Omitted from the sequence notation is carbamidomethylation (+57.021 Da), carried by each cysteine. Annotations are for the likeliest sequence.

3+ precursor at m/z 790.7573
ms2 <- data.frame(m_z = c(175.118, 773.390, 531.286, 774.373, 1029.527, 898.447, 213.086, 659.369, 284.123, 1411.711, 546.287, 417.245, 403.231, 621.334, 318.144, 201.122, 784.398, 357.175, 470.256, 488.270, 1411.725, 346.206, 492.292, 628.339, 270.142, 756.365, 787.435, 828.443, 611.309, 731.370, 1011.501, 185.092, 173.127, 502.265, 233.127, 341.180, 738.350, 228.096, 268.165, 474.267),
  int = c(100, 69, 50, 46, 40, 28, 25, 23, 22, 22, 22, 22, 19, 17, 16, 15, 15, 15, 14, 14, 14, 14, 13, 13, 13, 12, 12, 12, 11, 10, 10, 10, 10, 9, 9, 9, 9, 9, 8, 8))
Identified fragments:
346.206 → y3
417.245 → y4
546.287 → y5
659.369 → y6
787.435 → y7
1029.527 → y9
1411.711 → y13
201.122 → b2
488.270 → b5
270.142 → b3-H2O
357.175 → b4-H2O
470.256 → b5-H2O
828.443 → b9-H2O
173.127 → a2
284.123 → int(PDA)
Best hit: LSSSLISGTLPDAVNQQLEAAQK (confidence 0.90)
Chemical formula: C101H172N28O37
Error: +2.6 ppm
Intensity explained: 33%
Bonds covered: 9 of 22
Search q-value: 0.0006

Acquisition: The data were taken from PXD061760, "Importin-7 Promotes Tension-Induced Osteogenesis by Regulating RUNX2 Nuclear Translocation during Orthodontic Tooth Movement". The sample material stems from Rattus norvegicus. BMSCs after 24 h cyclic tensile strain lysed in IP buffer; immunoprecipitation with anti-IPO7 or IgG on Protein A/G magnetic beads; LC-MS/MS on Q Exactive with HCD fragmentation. Proteolysis: trypsin. Measurements were performed with Q Exactive as the instrument. Fragment m/z values are singly charged equivalents where a charge could be assigned, and as recorded otherwise.